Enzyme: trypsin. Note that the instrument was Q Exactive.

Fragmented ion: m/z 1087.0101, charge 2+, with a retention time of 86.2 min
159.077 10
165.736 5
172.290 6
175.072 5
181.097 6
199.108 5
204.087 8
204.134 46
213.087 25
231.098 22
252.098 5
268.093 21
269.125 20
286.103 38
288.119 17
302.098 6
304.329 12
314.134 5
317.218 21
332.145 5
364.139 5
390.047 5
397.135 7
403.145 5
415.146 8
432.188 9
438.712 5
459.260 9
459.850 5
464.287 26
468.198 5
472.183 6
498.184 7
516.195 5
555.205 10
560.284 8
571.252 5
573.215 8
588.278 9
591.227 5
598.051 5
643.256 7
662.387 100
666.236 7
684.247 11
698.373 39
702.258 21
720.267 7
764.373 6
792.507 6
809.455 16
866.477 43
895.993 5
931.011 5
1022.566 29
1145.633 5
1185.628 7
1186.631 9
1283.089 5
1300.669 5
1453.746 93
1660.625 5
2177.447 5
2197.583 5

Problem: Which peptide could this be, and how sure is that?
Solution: DSTETGEPGNYGVGFPTFLGK
Conf.: very high
Other possibilities: none close

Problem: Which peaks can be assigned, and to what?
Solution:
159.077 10 internal TG
165.736 5 ?
172.290 6 ?
175.072 5 a2
181.097 6 internal PT-H2O
199.108 5 internal PT
204.087 8 ?
204.134 46 y2
213.087 25 internal TE-H2O
231.098 22 internal TE
252.098 5 ?
268.093 21 ?
269.125 20 internal PGN
286.103 38 b3-H2O
288.119 17 internal ETG
302.098 6 ?
304.329 12 ?
314.134 5 internal TET-H2O
317.218 21 y3
332.145 5 internal TET
364.139 5 ?
390.047 5 ?
397.135 7 ?
403.145 5 ?
415.146 8 b4-H2O
432.188 9 internal PGNY
438.712 5 ?
459.260 9 internal PTFL
459.850 5 ?
464.287 26 y4
468.198 5 ?
472.183 6 ?
498.184 7 ?
516.195 5 b5-H2O
555.205 10 ?
560.284 8 ?
571.252 5 ?
573.215 8 b6-H2O
588.278 9 internal PGNYGV
591.227 5 b6
598.051 5 ?
643.256 7 ?
662.387 100 y6
666.236 7 ?
684.247 11 ?
698.373 39 ?
702.258 21 b7-H2O
720.267 7 b7
764.373 6 ?
792.507 6 ?
809.455 16 y7
866.477 43 y8
895.993 5 ?
931.011 5 ?
1022.566 29 y10
1145.633 5 ?
1185.628 7 y11
1186.631 9 y11 isotope
1283.089 5 ?
1300.669 5 ?
1453.746 93 y14
1660.625 5 ?
2177.447 5 ?
2197.583 5 ?